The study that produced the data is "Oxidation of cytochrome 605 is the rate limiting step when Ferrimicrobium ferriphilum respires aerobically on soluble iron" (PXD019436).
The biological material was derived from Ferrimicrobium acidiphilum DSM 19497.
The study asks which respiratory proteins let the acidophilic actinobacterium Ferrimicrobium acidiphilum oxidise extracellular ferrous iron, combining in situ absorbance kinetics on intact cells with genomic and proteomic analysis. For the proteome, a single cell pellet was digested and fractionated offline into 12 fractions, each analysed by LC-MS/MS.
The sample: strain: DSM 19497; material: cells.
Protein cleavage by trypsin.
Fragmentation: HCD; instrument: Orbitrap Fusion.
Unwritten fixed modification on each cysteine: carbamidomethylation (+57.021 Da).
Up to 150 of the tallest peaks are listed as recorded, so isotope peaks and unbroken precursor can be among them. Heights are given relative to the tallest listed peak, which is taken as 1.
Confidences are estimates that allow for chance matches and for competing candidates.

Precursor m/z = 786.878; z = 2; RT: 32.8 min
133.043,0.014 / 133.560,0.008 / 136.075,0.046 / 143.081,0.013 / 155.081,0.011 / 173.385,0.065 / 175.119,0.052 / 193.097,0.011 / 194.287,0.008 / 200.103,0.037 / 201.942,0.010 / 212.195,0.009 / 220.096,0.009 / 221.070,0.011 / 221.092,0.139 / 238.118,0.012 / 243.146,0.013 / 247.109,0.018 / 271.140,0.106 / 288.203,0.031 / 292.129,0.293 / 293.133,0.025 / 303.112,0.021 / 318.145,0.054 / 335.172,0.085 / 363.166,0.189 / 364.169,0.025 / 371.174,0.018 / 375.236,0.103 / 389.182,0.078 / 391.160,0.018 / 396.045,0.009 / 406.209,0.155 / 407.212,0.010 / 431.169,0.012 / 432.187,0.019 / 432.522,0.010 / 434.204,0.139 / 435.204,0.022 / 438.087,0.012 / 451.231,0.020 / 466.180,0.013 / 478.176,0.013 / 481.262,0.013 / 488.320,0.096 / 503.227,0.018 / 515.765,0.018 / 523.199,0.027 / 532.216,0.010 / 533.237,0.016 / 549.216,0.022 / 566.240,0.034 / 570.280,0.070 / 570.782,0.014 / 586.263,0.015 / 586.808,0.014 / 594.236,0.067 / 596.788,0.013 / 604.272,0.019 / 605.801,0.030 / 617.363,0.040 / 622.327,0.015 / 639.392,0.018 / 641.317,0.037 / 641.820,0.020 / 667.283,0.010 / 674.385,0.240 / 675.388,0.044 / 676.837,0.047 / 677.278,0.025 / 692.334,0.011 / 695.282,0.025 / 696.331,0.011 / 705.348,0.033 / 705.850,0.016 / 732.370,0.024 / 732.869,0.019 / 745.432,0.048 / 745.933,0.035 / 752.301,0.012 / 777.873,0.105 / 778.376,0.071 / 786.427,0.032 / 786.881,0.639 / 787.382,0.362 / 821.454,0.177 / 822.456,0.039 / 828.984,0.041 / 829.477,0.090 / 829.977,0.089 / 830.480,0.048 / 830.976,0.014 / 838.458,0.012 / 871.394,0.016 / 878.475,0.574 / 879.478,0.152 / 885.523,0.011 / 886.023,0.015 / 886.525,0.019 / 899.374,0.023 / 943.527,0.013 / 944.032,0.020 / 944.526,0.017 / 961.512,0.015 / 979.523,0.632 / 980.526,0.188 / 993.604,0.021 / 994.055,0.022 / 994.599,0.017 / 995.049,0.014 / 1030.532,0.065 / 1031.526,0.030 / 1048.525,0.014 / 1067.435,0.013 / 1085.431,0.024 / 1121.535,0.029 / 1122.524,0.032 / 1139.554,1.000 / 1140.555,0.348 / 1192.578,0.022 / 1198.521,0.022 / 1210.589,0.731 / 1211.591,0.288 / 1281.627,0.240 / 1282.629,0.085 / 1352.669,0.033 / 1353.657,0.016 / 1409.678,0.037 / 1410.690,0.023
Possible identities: {"YGAAACTGFGELSIR": "99%"}
Modified residues: only the fixed ones
Share of listed intensity explained: 86%
Species: Ferrimicrobium acidiphilum
Neutral mass: 1571.741 Da
Matched peaks:
ion	m/z
C(cam) immonium	133.043
Y immonium	136.075
int(AA)	143.081
y1+	175.119
a2+	193.097
int(GAA)	200.103
b2+	221.092
int(GAAA)	271.140
y2+	288.203
b3+	292.129
b3+ 13C	293.133
int(AAC)	303.112
a4+	335.172
b4+	363.166
b4+ 13C	364.169
y3+	375.236
int(GFGE)	391.160
a5+	406.209
a5+ 13C	407.212
b5+	434.204
b5+ 13C	435.204
y9-H2O++	481.262
y4+	488.320
a6+	566.240
y10++	570.280
y10++ 13C	570.782
b6+	594.236
y11-H2O++	596.788
y11++	605.801
y5+	617.363
y12++	641.317
y12++ 13C	641.820
a7+	667.283
y6+	674.385
y6+ 13C	675.388
y13++	676.837
b7-H2O+	677.278
b7+	695.282
y14++	705.348
y14++ 13C	705.850
b8+	752.301
precursor-H2O++	777.873
precursor-H2O++ 13C	778.376
precursor++	786.881
precursor++ 13C	787.382
y7+	821.454
y7+ 13C	822.456
y8+	878.475
y8+ 13C	879.478
b9+	899.374
y9-H2O+	961.512
y9+	979.523
y9+ 13C	980.526
b11-H2O+	1067.435
b11+	1085.431
y10-H2O+	1121.535
y10-NH3+	1122.524
y10+	1139.554
y10+ 13C	1140.555
y11-H2O+	1192.578
b12+	1198.521
y11+	1210.589
y11+ 13C	1211.591
y12+	1281.627
y12+ 13C	1282.629
y13+	1352.669
y14+	1409.678
y14+ 13C	1410.690